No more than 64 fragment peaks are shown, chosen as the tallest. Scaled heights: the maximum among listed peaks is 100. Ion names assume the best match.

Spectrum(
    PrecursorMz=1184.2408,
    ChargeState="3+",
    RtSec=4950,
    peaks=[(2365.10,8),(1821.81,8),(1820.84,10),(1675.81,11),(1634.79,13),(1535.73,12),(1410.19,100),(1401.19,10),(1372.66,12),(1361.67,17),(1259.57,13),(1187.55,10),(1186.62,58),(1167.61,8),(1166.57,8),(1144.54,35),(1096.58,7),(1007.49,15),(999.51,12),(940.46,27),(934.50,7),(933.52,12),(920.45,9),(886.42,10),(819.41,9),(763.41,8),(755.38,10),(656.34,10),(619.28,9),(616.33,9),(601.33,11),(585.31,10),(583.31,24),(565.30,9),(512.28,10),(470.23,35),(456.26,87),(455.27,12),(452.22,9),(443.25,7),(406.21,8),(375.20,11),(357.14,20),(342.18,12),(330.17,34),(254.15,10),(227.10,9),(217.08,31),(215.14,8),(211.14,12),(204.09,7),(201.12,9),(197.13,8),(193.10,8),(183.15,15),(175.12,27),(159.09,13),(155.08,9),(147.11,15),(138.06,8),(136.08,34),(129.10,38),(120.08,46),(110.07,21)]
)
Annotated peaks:
  175.12 y(1)
  456.26 y(4)
  585.31 y(5)
  656.34 y(6)
  819.41 y(7)
  920.45 y(8)
  1007.49 y(9)
  1144.54 y(10)
  1259.57 y(11)
  1372.66 y(12)
  1535.73 y(13)
  1634.79 y(14)
  1820.84 y(16)
  2365.10 y(22)
  1410.19 y(26)++
  217.08 b(2)
  330.17 b(3)
  443.25 b(4)
  1186.62 b(11)
  342.18 y(3)-NH3
  452.22 y(8)-NH3++
  1401.19 y(26)-H2O++
  512.28 b(5)-H2O
  583.31 b(6)-H2O
  201.12 int LS
  227.10 int EP
  375.20 int FLGG
  455.27 int PPFL
  110.07 immonium H
  120.08 immonium F
  136.08 immonium Y
Candidate peptides:
* SEILSAMPPFLGGGEMIADVYLDHSTYAEPPSR (prob. 0.90)
Modifications: none | Molecular formula: C158H240N38O51S2 | Mass error: +5.9 ppm | Matched intensity: 63%

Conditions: The digestion used trypsin. Fragmentation method: HCD.